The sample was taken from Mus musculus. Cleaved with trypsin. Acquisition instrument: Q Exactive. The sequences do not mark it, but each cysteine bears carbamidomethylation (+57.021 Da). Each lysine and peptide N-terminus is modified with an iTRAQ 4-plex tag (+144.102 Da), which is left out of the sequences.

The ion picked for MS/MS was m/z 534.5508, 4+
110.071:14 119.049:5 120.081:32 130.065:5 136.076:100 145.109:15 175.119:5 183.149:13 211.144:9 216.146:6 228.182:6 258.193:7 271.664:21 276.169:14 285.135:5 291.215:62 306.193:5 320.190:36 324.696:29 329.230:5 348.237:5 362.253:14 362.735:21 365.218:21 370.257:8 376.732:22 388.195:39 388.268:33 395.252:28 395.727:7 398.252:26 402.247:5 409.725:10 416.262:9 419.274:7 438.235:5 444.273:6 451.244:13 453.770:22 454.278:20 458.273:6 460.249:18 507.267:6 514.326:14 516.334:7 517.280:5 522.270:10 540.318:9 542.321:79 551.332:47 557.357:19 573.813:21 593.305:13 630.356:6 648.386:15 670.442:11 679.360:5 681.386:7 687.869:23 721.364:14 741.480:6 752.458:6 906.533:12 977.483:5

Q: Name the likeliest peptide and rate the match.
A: {"GPVPWHTINLDLPPYK": "very strong"}

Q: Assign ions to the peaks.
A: 136.076 [immonium Y], 291.215 [y_1], 551.332 [y_3], 324.696 [y_4^2], 398.252 [b_3], 687.869 [b_11^2], 573.813 [b_9^2], 454.278 [y_2], 460.249 [b_7^2], 145.109 [intact tag], 648.386 [y_4], 276.169 [y_3^2], 110.071 [immonium H], 451.244 [b_7-H2O^2], 183.149 [int(LP-CO)], 409.725 [b_6^2], 211.144 [int(LP)], 370.257 [a_3], 681.386 [b_5], 630.356 [b_10^2], 679.360 [b_11-NH3^2]